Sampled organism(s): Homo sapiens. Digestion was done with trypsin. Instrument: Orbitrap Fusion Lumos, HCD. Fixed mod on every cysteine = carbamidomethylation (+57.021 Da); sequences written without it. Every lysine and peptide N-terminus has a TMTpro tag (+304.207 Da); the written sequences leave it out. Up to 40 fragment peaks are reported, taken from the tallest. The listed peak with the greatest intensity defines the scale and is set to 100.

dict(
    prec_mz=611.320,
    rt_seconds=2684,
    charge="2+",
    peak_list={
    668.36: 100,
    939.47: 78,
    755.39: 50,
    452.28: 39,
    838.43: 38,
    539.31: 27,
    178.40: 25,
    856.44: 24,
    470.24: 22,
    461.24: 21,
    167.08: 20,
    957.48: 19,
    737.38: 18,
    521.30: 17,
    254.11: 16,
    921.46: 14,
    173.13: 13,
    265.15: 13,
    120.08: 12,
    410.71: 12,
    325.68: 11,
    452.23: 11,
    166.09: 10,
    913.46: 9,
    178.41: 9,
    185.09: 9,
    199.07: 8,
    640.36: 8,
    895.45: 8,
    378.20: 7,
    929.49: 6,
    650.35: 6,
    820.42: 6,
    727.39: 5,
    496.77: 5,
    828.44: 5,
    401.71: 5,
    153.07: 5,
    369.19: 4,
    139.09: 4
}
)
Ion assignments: 166.09 y1; 265.15 y2; 452.28 b1; 539.31 b2; 668.36 b3; 755.39 b4; 856.44 b5; 957.48 b6; 521.30 b2-H2O; 650.35 b3-H2O; 737.38 b4-H2O; 838.43 b5-H2O; 939.47 b6-H2O; 640.36 a3; 727.39 a4; 828.44 a5; 929.49 a6; 120.08 F immonium
Best candidate: FSESTTVF
Reliability: 0.99
PTMs: only the fixed ones
Formula: C50[13C]7H85N9[15N]2O18
Intensity explained: 66%
Source protein: Avidin (AVD, P02701)
Residues: 96-103
Termini: one end was not made by the enzyme